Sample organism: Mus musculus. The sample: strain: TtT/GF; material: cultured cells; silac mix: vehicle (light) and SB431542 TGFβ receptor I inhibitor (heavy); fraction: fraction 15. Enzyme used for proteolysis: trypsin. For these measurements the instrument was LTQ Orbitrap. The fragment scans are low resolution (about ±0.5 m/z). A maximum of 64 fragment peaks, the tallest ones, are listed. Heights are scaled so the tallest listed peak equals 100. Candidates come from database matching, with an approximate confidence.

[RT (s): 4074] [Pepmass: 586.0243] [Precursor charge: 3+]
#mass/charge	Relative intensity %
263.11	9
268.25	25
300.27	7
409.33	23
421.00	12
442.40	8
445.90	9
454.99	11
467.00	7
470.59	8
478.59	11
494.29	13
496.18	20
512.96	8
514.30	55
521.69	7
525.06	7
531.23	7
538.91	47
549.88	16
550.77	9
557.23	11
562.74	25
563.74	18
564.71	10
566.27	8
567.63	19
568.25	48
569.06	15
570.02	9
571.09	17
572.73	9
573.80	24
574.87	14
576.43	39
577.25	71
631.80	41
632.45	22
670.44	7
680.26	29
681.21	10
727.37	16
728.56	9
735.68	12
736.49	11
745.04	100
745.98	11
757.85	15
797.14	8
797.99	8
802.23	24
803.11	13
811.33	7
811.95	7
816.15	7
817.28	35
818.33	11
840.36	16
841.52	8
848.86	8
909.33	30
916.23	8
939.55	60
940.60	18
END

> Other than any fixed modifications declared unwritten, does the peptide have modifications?
Yes, it is modified: a heavy SILAC label on R1 and a heavy SILAC label on K15.

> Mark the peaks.
494.29 → y4
680.26 → y6 +VS
817.28 → y7 +H
409.33 → y7^2
727.37 → b6
421.00 → b7^2 +L
939.55 → b8 +V
538.91 → b9^2 +H
631.80 → b11^2 +VS
745.04 → b13^2 +PE
681.21 → y6 iso1
728.56 → b6 iso1
818.33 → y7 iso1
940.60 → b8 iso1

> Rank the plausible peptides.
R[Label:13C(6)]PLILQLVHVSPEDK[Label:13C(6)] - 99%

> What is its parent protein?
Dynamin-1-like protein (Dnm1l, Q8K1M6), residues 61 to 75.

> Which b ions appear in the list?
b6, b7, b8, b9, b11 and b13.

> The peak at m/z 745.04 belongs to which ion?
m/z 745.04 is due to b13^2, that is, the first 13 residues (RPLILQLVHVSPE), charge 2+.